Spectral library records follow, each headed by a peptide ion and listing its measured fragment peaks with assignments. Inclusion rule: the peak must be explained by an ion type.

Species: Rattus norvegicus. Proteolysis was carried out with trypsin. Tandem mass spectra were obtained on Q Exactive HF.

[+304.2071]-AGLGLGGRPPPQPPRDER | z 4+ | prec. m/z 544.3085
112.087	9	R-NH3 immonium
175.119	35	y1
271.151	7	internal-GGR
304.162	100	y2
305.215	10	cleaved tag
433.273	22	b2
546.357	12	b3
603.379	41	b4
655.315	8	y5-NH3
716.465	8	b5
752.368	31	y6-NH3
958.612	7	a8
986.607	51	b8
994.506	11	y8
1074.534	8	y9-NH3
1091.560	27	y9
1171.589	17	y10-NH3
1188.612	50	y10
1377.830	8	a12
1405.826	17	b12
1441.730	30	y13-NH3
1458.756	8	y13
1554.814	8	y14-NH3
1611.837	34	y15-NH3
1724.923	12	y16-NH3
1781.944	41	y17-NH3
Conf.: firm

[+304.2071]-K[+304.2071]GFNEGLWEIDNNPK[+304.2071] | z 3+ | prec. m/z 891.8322
159.092	8	W immonium
305.215	13	cleaved tag
451.320	24	y1
548.373	100	y2
662.417	11	y3
737.518	10	b1
776.460	19	y4
874.459	5	y5-NH3
941.607	5	b3
1004.572	14	y6
1055.648	11	b4
1133.616	10	y7
1156.698	5	a5
1184.693	22	b5
1241.714	38	b6
1319.696	6	y8
1326.805	31	a7
1354.799	73	b7
1512.884	18	a8
1540.877	34	b8
1641.927	9	a9
1651.902	5	b9-H2O
1669.921	81	b9
1765.991	7	b10-NH3
1782.996	18	b10
1898.033	23	b11
2012.078	10	b12
Conf.: firm

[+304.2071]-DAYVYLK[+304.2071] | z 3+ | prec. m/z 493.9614
136.076	100	Y immonium
305.214	4	cleaved tag
420.241	8	b1
451.320	36	y1
463.284	2	a2
491.279	22	b2
564.404	20	y2
626.347	11	a3
654.342	49	b3
725.415	5	a4
727.467	11	y3
753.410	28	b4
888.479	1	a5
916.474	5	b5
Conf.: firm